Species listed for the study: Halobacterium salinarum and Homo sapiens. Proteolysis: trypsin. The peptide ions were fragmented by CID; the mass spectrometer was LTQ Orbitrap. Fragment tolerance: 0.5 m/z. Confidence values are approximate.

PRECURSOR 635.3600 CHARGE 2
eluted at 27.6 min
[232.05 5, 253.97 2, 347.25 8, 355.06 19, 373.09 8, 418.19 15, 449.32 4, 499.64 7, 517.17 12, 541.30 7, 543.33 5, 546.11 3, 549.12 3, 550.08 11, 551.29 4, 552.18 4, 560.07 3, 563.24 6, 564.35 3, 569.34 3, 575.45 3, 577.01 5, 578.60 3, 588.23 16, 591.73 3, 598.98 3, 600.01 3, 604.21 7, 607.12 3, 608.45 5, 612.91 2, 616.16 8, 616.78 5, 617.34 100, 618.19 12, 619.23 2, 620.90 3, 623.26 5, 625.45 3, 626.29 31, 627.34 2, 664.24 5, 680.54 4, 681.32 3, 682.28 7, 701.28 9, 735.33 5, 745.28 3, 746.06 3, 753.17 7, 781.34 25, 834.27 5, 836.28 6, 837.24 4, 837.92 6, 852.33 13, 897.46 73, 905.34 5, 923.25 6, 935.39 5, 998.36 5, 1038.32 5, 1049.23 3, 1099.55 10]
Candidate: GITTPVIAVADGR
Reliability: 99%
Lower-ranked matches: -
PTMs: none; Chemical formula: C55H96N16O18; Mass error: -2.7 ppm; Cleavages seen: 9 of 12; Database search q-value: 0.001; Species: Halobacterium salinarum
Assigned peaks:
[232.05 5 y2, 253.97 2 b3-18, 347.25 8 y3, 355.06 19 b4-18, 373.09 8 b4, 418.19 15 y4, 449.32 4 unassigned, 499.64 7 y10^2, 517.17 12 y5, 541.30 7 unassigned, 543.33 5 unassigned, 546.11 3 unassigned, 549.12 3 unassigned, 550.08 11 y11^2, 551.29 4 unassigned, 552.18 4 unassigned, 560.07 3 unassigned, 563.24 6 unassigned, 564.35 3 unassigned, 569.34 3 b6, 575.45 3 unassigned, 577.01 5 unassigned, 578.60 3 unassigned, 588.23 16 y6, 591.73 3 unassigned, 598.98 3 unassigned, 600.01 3 unassigned, 604.21 7 unassigned, 607.12 3 unassigned, 608.45 5 unassigned, 612.91 2 unassigned, 616.16 8 unassigned, 616.78 5 unassigned, 617.34 100 unassigned, 618.19 12 unassigned, 619.23 2 unassigned, 620.90 3 unassigned, 623.26 5 unassigned, 625.45 3 unassigned, 626.29 31 parent-18^2, 627.34 2 unassigned, 664.24 5 b7-18, 680.54 4 unassigned, 681.32 3 unassigned, 682.28 7 b7, 701.28 9 y7, 735.33 5 b8-18, 745.28 3 unassigned, 746.06 3 unassigned, 753.17 7 unassigned, 781.34 25 unassigned, 834.27 5 unassigned, 836.28 6 unassigned, 837.24 4 unassigned, 837.92 6 unassigned, 852.33 13 b9, 897.46 73 y9, 905.34 5 unassigned, 923.25 6 unassigned, 935.39 5 unassigned, 998.36 5 unassigned, 1038.32 5 unassigned, 1049.23 3 unassigned, 1099.55 10 y11]